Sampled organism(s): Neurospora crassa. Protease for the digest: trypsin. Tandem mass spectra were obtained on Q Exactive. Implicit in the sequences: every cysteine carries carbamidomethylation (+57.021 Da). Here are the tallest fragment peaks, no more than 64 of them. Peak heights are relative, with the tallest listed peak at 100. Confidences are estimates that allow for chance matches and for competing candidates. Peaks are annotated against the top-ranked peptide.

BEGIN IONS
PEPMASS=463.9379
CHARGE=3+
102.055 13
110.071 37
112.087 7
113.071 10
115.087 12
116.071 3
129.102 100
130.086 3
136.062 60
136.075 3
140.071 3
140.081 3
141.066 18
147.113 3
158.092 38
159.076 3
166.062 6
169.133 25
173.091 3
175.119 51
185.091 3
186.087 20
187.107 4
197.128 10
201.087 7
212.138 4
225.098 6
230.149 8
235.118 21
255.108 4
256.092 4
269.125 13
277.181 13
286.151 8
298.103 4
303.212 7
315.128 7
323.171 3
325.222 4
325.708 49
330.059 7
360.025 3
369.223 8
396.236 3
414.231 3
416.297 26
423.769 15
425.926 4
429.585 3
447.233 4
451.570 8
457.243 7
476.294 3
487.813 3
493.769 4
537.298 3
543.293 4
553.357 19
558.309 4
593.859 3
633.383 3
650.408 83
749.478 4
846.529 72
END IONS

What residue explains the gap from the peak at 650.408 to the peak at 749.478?
The distance between the peaks is 99.070, which fits the residue mass of valine (V), 99.068.

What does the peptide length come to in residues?
12 residues long.

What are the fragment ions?
mz,ion
175.12,y1
303.21,y2
416.30,y3
553.36,y4
277.18,y4++
650.41,y5
325.71,y5++
749.48,y6
846.53,y7
423.77,y7++
487.81,y8++
186.09,b2
315.13,b3
633.38,y5-NH3
593.86,y10-H2O++
298.10,b3-NH3
158.09,a2
169.13,PV-CO internal
173.09,AE-CO internal
197.13,PV internal
201.09,AE internal
212.14,TK-H2O internal
230.15,TK internal
235.12,PH internal
325.22,KPV internal
476.29,PHIK internal
102.06,imm(E)
110.07,imm(H)
112.09,imm(R-NH3)

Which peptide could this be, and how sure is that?
  NAETKPVPHIKR - 0.99

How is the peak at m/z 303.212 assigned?
The peak at m/z 303.212 comes from y2, that is, the last 2 residues (KR), charge 1+.